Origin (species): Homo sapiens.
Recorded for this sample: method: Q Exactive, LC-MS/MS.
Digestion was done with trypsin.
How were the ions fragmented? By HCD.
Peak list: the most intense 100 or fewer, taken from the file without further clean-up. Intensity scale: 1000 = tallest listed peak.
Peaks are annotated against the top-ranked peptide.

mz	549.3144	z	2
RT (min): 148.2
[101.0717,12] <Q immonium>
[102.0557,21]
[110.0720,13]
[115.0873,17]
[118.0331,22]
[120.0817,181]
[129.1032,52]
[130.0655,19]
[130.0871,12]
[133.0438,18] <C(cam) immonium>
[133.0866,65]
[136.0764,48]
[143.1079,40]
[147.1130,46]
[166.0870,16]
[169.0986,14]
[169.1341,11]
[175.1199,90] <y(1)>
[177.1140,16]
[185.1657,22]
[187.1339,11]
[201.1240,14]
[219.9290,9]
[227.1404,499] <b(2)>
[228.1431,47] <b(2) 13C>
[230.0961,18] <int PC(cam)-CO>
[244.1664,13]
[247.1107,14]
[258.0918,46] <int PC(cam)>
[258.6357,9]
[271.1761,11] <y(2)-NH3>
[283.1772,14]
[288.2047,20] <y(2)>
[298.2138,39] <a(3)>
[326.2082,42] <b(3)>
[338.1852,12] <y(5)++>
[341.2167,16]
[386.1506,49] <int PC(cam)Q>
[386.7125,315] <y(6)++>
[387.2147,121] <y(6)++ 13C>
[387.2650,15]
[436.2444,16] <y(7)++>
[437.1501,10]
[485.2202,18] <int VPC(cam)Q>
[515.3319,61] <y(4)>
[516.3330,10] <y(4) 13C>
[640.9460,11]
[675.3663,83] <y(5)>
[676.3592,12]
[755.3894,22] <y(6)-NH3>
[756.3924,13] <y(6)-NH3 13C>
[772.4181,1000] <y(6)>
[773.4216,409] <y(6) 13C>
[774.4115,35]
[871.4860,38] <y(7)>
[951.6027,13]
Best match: (ac)-ALVPC(cam)QVLR, 99%
Chemical formula: C48H84N14O13S
Neutral mass: 1096.614 Da
Order not shown by the fragments: A1-L2, Q6-V7